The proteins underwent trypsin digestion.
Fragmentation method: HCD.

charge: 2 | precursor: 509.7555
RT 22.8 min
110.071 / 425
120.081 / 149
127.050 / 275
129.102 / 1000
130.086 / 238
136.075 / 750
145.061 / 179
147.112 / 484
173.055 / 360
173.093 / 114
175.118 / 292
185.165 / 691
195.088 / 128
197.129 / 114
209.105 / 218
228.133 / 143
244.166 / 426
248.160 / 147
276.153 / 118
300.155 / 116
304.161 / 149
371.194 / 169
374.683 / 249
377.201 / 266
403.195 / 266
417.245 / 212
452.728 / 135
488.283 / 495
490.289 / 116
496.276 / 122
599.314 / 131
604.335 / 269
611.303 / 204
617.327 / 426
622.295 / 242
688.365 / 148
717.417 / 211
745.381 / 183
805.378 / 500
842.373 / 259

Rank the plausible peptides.
GDELNLTEK (confidence 0.99)

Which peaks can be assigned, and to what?
129.102 y1-H2O, 130.086 y1-NH3, 145.061 a2, 147.112 y1, 173.055 b2, 276.153 y2, 377.201 y3, 490.289 y4, 604.335 y5, 717.417 y6

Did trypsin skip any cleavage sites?
Missed cleavages: none.